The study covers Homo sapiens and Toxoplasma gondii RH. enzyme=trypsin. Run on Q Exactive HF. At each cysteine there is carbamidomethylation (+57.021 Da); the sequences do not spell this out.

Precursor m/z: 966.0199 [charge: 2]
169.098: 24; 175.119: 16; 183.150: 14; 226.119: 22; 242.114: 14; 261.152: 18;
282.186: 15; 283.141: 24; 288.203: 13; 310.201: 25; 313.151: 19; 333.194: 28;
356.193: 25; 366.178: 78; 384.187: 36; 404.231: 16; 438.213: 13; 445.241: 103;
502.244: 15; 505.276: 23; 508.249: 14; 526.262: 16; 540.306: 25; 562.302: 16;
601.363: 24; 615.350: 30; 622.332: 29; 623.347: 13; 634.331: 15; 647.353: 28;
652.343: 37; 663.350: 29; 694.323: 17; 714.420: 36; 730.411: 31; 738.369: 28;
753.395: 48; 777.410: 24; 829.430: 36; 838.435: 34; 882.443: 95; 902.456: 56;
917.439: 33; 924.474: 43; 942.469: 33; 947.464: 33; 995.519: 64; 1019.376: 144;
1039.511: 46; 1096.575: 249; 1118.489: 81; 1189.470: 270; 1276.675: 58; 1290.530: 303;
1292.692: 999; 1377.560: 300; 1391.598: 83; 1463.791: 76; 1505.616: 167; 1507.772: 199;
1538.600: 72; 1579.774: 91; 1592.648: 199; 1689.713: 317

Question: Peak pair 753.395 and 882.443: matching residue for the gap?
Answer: A difference of 129.048 is observed; it matches glutamate (E), residue mass 129.043.

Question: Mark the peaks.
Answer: y2 +WK (333.194); y3 +A (404.231); y4 +T (505.276); y5 +F (652.343); y6 +T (753.395); y7 +E (882.443); y8 +L (995.519); y9 +T (1096.575); y11 +PV (1292.692); y14 +GGT (1507.772); y16^2 +PA (838.435); y5-H2O (634.331); y16-H2O^2 (829.430); PAG internal (226.119); PAGG internal (283.141); GGTP internal (313.151); PAGGT internal (384.187); PVTLE internal (540.306)

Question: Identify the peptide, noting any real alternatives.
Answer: AALPAGGTPVTLETFTAWK
Assignment confidence: firm, 99%

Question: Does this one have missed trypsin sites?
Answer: No site was missed.

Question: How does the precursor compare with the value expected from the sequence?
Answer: Taking 966.0173 as the calculated m/z, the error equals +2.7 ppm.

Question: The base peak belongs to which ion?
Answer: m/z 1292.692 is labelled y11, which refers to the last 11 residues (PVTLETFTAWK), charge 1+.

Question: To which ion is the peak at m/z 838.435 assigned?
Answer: That peak, m/z 838.435, is y16^2: the last 16 residues (PAGGTPVTLETFTAWK), charge 2+.